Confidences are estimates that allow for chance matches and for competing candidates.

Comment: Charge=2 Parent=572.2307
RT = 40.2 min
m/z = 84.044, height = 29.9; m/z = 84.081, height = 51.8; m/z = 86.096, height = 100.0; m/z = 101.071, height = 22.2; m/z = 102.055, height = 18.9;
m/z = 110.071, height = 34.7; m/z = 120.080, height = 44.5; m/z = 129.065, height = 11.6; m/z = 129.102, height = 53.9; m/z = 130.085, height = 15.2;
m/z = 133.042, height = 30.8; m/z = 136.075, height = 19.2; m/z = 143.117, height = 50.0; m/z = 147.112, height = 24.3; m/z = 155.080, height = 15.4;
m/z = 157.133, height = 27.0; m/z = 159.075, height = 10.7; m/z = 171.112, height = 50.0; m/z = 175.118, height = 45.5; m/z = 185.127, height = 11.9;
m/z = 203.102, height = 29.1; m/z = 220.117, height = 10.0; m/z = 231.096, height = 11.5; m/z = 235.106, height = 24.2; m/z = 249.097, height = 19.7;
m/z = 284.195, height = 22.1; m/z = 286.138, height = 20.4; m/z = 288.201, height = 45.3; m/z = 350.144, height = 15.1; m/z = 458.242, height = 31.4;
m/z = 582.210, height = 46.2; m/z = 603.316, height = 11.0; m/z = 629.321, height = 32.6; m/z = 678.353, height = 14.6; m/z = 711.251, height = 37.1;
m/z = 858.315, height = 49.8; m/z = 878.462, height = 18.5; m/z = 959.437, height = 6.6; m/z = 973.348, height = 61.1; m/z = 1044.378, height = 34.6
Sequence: VADFEC[Carbamidomethyl]SC[Carbamidomethyl]R
Match probability: 0.99
Matched intensity: 43%; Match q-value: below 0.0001; Measured neutral mass: 1142.447 Da
Fragment annotation: 175.12 (y1), 582.21 (y4), 711.25 (y5), 858.32 (y6), 973.35 (y7), 1044.38 (y8), 171.11 (b2), 286.14 (b3), 143.12 (a2), 84.04 (imm(E-18)), 102.06 (imm(E)), 120.08 (imm(F)), 133.04 (imm(C(cam)))

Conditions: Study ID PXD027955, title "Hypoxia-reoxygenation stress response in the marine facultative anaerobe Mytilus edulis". Organism: Mytilus edulis. Conditions of this sample: material: digestive gland mitochondria; extract: phosphoprotein enrichment; treatment: normoxic control. The sample was digested using trypsin. MS/MS acquired on Q Exactive.